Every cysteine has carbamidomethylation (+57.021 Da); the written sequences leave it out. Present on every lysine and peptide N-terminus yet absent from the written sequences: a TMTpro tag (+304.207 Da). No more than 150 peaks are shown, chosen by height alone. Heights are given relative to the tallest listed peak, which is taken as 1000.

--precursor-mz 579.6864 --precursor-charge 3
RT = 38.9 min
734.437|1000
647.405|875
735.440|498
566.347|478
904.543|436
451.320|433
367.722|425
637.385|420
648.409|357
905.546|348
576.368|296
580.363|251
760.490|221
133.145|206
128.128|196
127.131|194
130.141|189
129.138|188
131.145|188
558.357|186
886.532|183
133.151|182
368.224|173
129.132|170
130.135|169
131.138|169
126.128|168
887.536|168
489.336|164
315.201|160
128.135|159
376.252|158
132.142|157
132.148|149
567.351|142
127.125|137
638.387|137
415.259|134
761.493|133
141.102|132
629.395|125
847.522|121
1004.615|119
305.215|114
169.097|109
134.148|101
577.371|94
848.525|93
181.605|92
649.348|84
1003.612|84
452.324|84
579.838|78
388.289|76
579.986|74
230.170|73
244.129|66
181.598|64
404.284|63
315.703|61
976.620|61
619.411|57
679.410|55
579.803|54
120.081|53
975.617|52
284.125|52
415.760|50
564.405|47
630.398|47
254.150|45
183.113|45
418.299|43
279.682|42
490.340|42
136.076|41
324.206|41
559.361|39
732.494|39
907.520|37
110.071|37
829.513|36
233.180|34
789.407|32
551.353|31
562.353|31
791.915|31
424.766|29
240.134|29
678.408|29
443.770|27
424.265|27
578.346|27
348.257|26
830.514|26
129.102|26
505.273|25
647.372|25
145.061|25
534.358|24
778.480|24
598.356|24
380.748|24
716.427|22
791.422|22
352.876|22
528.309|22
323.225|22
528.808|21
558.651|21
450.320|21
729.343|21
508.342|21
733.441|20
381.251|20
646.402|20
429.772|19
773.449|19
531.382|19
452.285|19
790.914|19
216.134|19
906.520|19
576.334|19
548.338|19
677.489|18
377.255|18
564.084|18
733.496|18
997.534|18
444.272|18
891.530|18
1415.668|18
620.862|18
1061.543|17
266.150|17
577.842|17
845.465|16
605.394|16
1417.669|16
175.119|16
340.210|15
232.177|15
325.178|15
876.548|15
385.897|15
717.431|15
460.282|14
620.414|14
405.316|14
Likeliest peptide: ALSALSGVPADK
How sure: high, 99%
Close rivals: none in contention
Taxon: Mus musculus
Measured neutral mass: 1736.037 Da
Cleavage: one end was not made by the enzyme
Order taken from the database: none
Fragment matches: 126.128 reporter ion | 127.125 reporter ion | 127.131 reporter ion | 128.128 reporter ion | 128.135 reporter ion | 129.132 reporter ion | 129.138 reporter ion | 130.135 reporter ion | 130.141 reporter ion | 131.138 reporter ion | 131.145 reporter ion | 132.142 reporter ion | 132.148 reporter ion | 133.145 reporter ion | 133.151 reporter ion | 134.148 reporter ion | 141.102 internal-PA-CO | 145.061 internal-SG | 169.097 internal-PA | 244.129 internal-SGV | 254.150 internal-GVP | 284.125 internal-PAD | 305.215 tag ion | 348.257 a_1 | 367.722 y_4++ | 368.224 y_4++ isotope | 376.252 b_1 | 377.255 b_1 isotope | 451.320 y_1 | 452.324 y_1 isotope | 489.336 b_2 | 490.340 b_2 isotope | 548.338 y_2-H2O | 558.357 b_3-H2O | 559.361 b_3-H2O isotope | 566.347 y_2 | 567.351 y_2 isotope | 576.368 b_3 | 577.371 b_3 isotope | 619.411 a_4 | 620.414 a_4 isotope | 629.395 b_4-H2O | 630.398 b_4-H2O isotope | 637.385 y_3 | 638.387 y_3 isotope | 647.405 b_4 | 648.409 b_4 isotope | 716.427 y_4-H2O | 717.431 y_4-H2O isotope | 732.494 a_5 | 733.496 a_5 isotope | 734.437 y_4 | 735.440 y_4 isotope | 760.490 b_5 | 761.493 b_5 isotope | 829.513 b_6-H2O | 830.514 b_6-H2O isotope | 847.522 b_6 | 848.525 b_6 isotope | 876.548 a_7 | 886.532 b_7-H2O | 887.536 b_7-H2O isotope | 904.543 b_7 | 905.546 b_7 isotope | 975.617 a_8 | 976.620 a_8 isotope | 1003.612 b_8

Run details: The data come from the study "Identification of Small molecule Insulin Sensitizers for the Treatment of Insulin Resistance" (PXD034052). Species: Mus musculus. Experimental condition: multiplex: pooled TMTpro-16plex channels of mixed experimental conditions. Digest: trypsin. Fragmentation by HCD; spectra measured on Orbitrap Eclipse.